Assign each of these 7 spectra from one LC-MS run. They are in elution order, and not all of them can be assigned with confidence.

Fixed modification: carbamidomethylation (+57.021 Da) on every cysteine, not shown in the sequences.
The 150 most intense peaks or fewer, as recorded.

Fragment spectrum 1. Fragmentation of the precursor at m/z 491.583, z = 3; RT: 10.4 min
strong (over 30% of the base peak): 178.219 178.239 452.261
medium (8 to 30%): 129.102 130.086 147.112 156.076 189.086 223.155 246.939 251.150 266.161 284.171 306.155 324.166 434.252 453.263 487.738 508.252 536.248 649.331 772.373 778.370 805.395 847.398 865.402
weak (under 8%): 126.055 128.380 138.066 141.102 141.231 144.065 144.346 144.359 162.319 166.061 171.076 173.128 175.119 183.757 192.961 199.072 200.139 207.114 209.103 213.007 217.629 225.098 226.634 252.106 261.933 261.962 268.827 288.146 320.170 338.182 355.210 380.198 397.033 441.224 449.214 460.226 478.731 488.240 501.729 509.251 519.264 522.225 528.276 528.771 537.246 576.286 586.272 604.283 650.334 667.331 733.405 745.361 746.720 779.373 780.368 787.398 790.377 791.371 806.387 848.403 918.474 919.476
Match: ESSLHLESHPAHK as its M+1 isotope (prob. 99%)
Modified residues: none
Measured neutral mass: 1471.727 Da (M+1 peak)
Stretches of unproven order: E1-L4, E7-H9
Peak assignments: 452.261 y4; 129.102 y1-18; 536.248 b5-18; 266.161 y2-18; 306.155 HPA internal; 130.086 y1-17; 284.171 y2; 434.252 y4-18; 147.112 y1; 778.370 b7-18; 453.263 y4 isotope; 189.086 a2; 805.395 y7; 649.331 b6-18; 865.402 b8-18; 918.474 y8; 355.210 y3; 779.373 b7-18 isotope; 338.182 y3-17; 650.334 b6-18 isotope; 226.634 y4^2; 528.276 y9^2; 519.264 y9-18^2; 199.072 b2-18; 537.246 b5-18 isotope; 787.398 y7-18; 919.476 y8 isotope; 667.331 b6; 501.729 b9-18^2

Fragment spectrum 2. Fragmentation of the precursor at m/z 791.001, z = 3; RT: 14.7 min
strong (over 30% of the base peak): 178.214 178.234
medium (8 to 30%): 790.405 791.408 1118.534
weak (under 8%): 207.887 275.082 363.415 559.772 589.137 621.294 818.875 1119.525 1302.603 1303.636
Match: NCSTSQQDM[+15.9949]PSPIESAHHGDR as its M+1 isotope (prob. 60%)
Measured neutral mass: 2369.981 Da (M+1 peak)
Peak assignments: 1118.534 y10; 1302.603 y12; 559.772 y10^2; 275.082 b2; 621.294 y5

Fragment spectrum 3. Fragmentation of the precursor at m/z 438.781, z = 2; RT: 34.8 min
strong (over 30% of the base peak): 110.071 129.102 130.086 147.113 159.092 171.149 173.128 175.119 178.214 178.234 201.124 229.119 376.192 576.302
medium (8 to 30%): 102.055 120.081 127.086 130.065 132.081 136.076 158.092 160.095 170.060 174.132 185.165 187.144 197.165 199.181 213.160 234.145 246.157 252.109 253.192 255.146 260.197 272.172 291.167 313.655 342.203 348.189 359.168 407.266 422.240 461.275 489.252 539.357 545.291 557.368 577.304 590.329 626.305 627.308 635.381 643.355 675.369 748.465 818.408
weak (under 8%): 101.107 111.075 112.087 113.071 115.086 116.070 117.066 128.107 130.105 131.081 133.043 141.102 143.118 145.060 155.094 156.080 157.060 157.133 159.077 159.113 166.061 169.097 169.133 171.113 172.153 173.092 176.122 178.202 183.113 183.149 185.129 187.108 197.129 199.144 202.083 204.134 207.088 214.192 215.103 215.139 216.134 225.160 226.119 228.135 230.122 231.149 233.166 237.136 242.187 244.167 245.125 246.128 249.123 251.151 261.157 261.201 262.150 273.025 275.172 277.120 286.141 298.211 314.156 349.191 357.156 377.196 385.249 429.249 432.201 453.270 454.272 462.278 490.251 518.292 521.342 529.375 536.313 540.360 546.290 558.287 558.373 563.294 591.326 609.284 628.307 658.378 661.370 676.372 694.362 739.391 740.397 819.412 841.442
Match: KIVEFIK (prob. 90%)
Modified residues: none
Measured neutral mass: 875.547 Da
Stretches of unproven order: none
Peak assignments: 129.102 y1-18; 147.113 y1; 130.086 y1-17; 120.081 imm. F; 260.197 y2; 407.266 y3; 635.381 y5; 102.055 imm. E; 748.465 y6; 536.313 y4; 225.160 b2-17; 130.105 y1-18 isotope; 214.192 a2; 101.107 a1; 453.270 b4-17; 242.187 b2; 261.201 y2 isotope; 518.292 y4-18

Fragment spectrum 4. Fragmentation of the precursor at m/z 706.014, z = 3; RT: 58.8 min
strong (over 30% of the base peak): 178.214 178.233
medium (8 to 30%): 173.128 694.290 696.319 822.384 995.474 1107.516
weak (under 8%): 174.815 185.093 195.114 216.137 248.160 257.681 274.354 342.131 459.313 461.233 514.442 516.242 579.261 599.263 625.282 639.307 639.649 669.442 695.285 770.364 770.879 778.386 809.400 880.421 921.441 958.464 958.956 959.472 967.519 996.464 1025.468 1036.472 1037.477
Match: TVPPAETEAIADVKDSDETK (prob. 90%)
Modified residues: none
Measured neutral mass: 2115.020 Da
Stretches of unproven order: T1-V2, P3-I10, S16-E18, T19-K20
Peak assignments: 173.128 a2; 694.290 y6; 1107.516 y10; 822.384 y7; 958.464 y18^2; 1036.472 y9; 248.160 y2; 639.307 y18^3; 579.261 y5; 921.441 y8; 461.233 y8^2; 625.282 PPAETE internal; 1037.477 y9 isotope; 599.263 PAETEA internal

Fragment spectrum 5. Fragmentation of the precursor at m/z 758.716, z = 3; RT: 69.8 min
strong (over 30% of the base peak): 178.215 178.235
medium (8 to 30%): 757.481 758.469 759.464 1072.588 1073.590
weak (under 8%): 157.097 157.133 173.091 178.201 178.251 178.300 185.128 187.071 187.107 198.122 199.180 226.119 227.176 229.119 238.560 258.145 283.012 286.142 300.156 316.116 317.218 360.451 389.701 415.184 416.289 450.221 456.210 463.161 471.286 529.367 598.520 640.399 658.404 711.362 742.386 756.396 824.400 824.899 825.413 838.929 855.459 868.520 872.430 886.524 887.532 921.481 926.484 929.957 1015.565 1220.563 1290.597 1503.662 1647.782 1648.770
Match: AIDVQVPEEPSRPEIYSSEK as its M+1 isotope (prob. 80%)
Measured neutral mass: 2273.126 Da (M+1 peak)
Peak assignments: 824.899 y14^2 isotope; 824.400 y14^2; 300.156 b3; 157.133 a2; 258.145 y2-18; 1647.782 y14; 185.128 b2; 450.221 y4; 173.091 y3-18^2

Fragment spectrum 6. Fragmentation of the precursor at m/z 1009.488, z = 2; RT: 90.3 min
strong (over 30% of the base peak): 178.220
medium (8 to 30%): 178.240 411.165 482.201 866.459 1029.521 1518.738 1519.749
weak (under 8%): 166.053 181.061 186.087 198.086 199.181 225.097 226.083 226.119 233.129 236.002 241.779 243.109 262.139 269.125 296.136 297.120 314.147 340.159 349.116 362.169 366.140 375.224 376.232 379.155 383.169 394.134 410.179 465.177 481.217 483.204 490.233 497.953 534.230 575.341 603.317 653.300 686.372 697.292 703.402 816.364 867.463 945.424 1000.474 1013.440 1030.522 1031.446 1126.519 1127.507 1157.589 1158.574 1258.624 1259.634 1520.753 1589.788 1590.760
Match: QNANAPYTQYYQSIIDK as its M+1 isotope (prob. 99%)
Modified residues: none
Measured neutral mass: 2016.961 Da (M+1 peak)
Stretches of unproven order: Q1-N2, P6-Y7, S13-I14, D16-K17
Peak assignments: 1519.749 y12 isotope; 482.201 b5-17; 1518.738 y12; 411.165 b4-17; 1029.521 y8; 866.459 y7; 226.083 b2-17; 481.217 b5-18; 1258.624 y10; 575.341 y5; 243.109 b2; 262.139 y2; 1030.522 y8 isotope; 314.147 b3; 375.224 y3; 297.120 b3-17; 490.233 PYTQ internal; 1520.753 y12 2nd isotope; 703.402 y6; 1589.788 y13; 867.463 y7 isotope; 225.097 b2-18; 296.136 b3-18; 1157.589 y9; 410.179 b4-18; 483.204 b5-17 isotope; 1259.634 y10 isotope; 362.169 PYT internal; 1000.474 prec-17^2; 686.372 y6-17

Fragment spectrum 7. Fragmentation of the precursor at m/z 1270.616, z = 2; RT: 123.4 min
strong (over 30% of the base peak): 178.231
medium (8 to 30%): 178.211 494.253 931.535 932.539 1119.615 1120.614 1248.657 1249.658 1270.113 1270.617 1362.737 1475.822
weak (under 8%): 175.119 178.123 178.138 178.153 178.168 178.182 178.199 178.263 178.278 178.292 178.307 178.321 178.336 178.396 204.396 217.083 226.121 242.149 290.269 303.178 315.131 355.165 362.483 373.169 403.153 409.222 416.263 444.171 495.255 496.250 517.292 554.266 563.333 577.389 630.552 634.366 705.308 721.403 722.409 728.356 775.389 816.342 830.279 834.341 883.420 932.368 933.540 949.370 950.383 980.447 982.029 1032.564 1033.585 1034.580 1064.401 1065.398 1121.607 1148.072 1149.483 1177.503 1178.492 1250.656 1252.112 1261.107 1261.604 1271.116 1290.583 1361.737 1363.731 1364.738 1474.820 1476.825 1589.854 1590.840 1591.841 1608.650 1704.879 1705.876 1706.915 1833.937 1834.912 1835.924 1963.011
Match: SSASEDKEDDLLESTPLSAFIQR as its M+2 isotope (prob. 99%)
Modified residues: none
Measured neutral mass: 2539.217 Da (M+2 peak)
Stretches of unproven order: S1-K7, P16-L17
Peak assignments: 931.535 y8; 1249.658 y11 isotope; 932.539 y8 isotope; 1119.615 y10; 1120.614 y10 isotope; 1362.737 y12 isotope; 1248.657 y11; 1475.822 y13 isotope; 1361.737 y12; 1705.876 y15 isotope; 1474.820 y13; 1064.401 b10; 1261.107 prec-17^2; 1363.731 y12 2nd isotope; 1476.825 y13 2nd isotope; 1032.564 y9; 1704.879 y15; 1261.604 prec-17^2 isotope; 933.540 y8 2nd isotope; 1065.398 b10 isotope; 1250.656 y11 2nd isotope; 175.119 y1; 834.341 b8; 1589.854 y14; 416.263 y3; 949.370 b9; 1833.937 y16; 563.333 y4; 721.403 y6; 816.342 b8-18; 634.366 y5; 1149.483 a11; 1177.503 b11; 1364.738 y12 3rd isotope; 1290.583 b12; 722.409 y6 isotope; 303.178 y2; 373.169 EDK internal; 444.171 b5-18; 705.308 b7; 315.131 b4-18

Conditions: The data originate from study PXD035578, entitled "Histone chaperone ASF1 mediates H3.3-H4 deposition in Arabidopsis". Sampled organism(s): Arabidopsis thaliana. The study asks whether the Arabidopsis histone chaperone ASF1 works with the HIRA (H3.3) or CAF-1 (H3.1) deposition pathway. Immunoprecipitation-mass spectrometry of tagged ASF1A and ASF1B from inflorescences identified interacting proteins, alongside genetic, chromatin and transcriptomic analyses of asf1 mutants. Conditions of this sample: strain: Col-0; method: IP-MS, 140 min gradient, Orbitrap. Digestion protease: trypsin. Precursor fragmentation: HCD.